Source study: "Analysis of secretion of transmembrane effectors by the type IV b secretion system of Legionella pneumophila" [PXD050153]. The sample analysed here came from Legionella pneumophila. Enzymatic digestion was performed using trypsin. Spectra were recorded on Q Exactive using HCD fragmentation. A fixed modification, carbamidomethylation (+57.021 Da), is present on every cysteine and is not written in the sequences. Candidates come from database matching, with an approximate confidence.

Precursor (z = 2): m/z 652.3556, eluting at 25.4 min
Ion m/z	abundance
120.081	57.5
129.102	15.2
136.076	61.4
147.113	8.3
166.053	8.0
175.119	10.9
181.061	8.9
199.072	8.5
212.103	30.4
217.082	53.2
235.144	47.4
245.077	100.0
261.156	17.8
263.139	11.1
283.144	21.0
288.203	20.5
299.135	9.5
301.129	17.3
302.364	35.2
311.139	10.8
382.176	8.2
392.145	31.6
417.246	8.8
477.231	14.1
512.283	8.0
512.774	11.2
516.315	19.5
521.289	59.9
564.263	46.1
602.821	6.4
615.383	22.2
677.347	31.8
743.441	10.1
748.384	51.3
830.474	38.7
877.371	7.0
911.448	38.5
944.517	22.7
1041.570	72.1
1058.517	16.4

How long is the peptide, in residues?
11 residues long.

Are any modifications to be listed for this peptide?
No, none.

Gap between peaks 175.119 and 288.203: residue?
The observed gap, 113.084, agrees with the residue mass of leucine or isoleucine (L/I), 113.084.

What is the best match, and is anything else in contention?
VYPNSQVVELR (prob. 99%)

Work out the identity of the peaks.
136.08 is imm. Y; 175.12 is y1+; 212.10 is int. PN; 235.14 is a2+; 263.14 is b2+; 288.20 is y2+; 299.14 is int. PNS; 417.25 is y3+; 512.28 is y9-H2O++; 512.77 is y9-NH3++; 516.32 is y4+; 521.29 is y9++; 602.82 is y10++; 615.38 is y5+; 743.44 is y6+; 830.47 is y7+; 944.52 is y8+; 1041.57 is y9+

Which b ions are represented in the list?
b2.

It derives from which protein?
DotD (dotD, O52183), residues 147 to 157 (shared; other genes: 2).

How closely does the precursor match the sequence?
Since the calculated m/z is 652.3539, the error works out to +2.6 ppm.